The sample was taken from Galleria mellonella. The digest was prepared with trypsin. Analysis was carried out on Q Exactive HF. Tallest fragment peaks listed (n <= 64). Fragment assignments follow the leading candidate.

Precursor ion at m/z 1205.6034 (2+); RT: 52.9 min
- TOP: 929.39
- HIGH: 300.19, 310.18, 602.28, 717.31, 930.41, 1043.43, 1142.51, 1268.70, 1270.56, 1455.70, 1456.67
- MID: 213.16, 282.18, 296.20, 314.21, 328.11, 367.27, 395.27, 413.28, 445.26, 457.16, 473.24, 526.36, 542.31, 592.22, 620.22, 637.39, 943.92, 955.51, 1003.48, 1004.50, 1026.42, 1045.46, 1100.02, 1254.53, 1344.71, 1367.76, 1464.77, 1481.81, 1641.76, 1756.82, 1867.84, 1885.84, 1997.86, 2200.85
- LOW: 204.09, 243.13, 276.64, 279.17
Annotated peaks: 310.18 y2, 473.24 y3, 602.28 y4, 717.31 y5, 929.39 y7, 1043.43 y8, 1142.51 y9, 1270.56 y10, 1455.70 y11, 1641.76 y12, 213.16 b2, 300.19 b3, 413.28 b4, 526.36 b5, 1268.70 b10, 1367.76 b11, 1481.81 b12, 1026.42 y8-NH3, 1867.84 y14-NH3, 282.18 b3-H2O, 395.27 b4-H2O, 637.39 b6-H2O, 1464.77 b12-NH3, 243.13 LE internal, 296.20 LSL-H2O internal, 314.21 LSL internal, 328.11 PDD internal, 457.16 PDDE internal, 620.22 PDDEY internal
Leading candidate: VLSLLENWK[Carbamidomethyl]QVNPDDEYYK, probability 0.75
Measured neutral mass: 2409.192 Da